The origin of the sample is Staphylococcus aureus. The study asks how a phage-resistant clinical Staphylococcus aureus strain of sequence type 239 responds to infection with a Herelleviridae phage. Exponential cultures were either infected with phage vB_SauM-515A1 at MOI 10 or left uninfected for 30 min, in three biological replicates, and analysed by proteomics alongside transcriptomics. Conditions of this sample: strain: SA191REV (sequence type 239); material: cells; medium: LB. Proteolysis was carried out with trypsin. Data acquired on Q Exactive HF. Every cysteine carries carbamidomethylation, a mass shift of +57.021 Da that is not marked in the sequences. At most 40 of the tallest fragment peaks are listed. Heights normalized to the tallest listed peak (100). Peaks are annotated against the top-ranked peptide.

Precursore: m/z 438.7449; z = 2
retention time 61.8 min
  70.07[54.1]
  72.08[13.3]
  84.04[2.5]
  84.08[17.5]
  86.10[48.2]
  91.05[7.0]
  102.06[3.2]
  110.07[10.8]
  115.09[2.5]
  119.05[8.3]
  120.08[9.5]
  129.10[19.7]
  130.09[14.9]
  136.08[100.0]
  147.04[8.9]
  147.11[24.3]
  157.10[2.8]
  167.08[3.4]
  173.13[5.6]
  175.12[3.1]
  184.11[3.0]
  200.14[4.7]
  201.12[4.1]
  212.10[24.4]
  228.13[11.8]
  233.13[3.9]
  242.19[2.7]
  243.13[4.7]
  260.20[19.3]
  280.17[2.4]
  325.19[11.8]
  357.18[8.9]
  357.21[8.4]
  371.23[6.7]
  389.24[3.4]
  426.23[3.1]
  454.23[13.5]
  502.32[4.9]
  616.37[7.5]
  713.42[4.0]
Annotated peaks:
y(1)+ +K 147.11
y(2)+ +I 260.20
y(3)+ +E 389.24
y(4)+ +L 502.32
y(5)+ +N 616.37
y(6)+ +P 713.42
y(6)++ 357.21
y(1)-H2O+ 129.10
y(1)-NH3+ 130.09
y(2)-H2O+ 242.19
y(3)-H2O+ 371.23
a(2)+ 233.13
int. PN-CO 184.11
int. NL-CO 200.14
int. PN 212.10
int. NL 228.13
int. LE 243.13
int. PNL 325.19
int. NLE 357.18
int. PNLE 454.23
imm P 70.07
imm E-H2O 84.04
imm K-NH3 84.08
imm L/I 86.10
imm E 102.06
imm Y 136.08
Peptide matches: {"YPNLEIK": "99%"}
Chemical formula: C41H65N9O12; Theoretical neutral mass: 875.4753 Da; Error: -0.0 ppm; Taxon: Staphylococcus aureus